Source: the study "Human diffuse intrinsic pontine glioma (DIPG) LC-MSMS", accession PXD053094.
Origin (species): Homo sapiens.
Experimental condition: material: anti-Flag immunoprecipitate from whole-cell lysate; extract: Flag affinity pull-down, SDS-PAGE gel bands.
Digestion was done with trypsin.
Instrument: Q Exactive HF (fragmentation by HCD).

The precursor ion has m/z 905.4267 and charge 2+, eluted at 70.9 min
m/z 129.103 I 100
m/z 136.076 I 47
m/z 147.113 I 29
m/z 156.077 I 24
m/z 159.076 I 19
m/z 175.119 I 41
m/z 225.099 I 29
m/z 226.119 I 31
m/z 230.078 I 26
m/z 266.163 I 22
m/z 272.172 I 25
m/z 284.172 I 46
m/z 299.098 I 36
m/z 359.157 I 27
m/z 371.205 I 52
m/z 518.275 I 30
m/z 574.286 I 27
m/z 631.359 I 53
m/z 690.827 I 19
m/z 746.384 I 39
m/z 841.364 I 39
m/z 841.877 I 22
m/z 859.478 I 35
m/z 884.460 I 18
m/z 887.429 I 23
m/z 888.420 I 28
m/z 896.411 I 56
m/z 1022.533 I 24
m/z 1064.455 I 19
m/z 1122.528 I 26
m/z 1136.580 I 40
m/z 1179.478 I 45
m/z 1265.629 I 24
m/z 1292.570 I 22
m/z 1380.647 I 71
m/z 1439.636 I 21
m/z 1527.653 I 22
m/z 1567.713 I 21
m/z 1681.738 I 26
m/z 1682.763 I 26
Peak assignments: y1 +K 147.113, y2 +H 284.172, y3 +S 371.205, y4 +F 518.275, y5 +L 631.359, y6 +D 746.384, y7 +L 859.478, y8 +Y 1022.533, y9 +N 1136.580, y10 +E 1265.629, y13 +DDE[Carbamidomethyl] 1681.738, y13++ 841.364, b3 +KDD 359.157, b8 1064.455, b9 +D 1179.478, b10 +L 1292.570, b11 +F 1439.636, y1-H2O 129.103, y2-H2O 266.163, b2-H2O 226.119, p-H2O++ 896.411, SH internal 225.099, imm. Y 136.076
Suggested sequence: KDDE[Carbamidomethyl]ENYLDLFSHK
Chance of being right: 80%
Close rivals: KDDEE[Carbamidomethyl]NYLDLFSHK (prob. 5%)
Same sequence; the site is what is uncertain.
Taxon: Homo sapiens
Observed mass: 1808.839 Da